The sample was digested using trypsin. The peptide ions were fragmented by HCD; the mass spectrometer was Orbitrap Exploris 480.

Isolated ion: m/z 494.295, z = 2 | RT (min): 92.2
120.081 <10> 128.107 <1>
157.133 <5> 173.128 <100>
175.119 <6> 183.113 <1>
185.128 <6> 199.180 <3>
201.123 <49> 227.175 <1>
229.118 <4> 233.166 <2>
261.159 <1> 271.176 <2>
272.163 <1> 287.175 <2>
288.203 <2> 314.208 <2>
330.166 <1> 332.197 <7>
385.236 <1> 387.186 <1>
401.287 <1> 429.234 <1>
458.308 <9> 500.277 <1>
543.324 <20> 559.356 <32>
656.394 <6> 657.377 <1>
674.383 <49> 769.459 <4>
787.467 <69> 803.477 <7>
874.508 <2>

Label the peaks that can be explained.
[(173.128, "a2"), (175.119, "y1"), (183.113, "b2-H2O"), (199.180, "int(LL-CO)"), (201.123, "b2"), (227.175, "int(LL)"), (229.118, "int(LD)"), (271.176, "y2-NH3"), (288.203, "y2"), (314.208, "b3"), (330.166, "int(LDT)"), (385.236, "y7-H2O^2+"), (387.186, "int(LDTG)"), (401.287, "y3"), (429.234, "b4"), (458.308, "y4"), (559.356, "y5"), (674.383, "y6"), (769.459, "y7-H2O"), (787.467, "y7")]

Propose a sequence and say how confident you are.
SLLDTGLIR - confident, 99%

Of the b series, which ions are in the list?
b2, b3 and b4.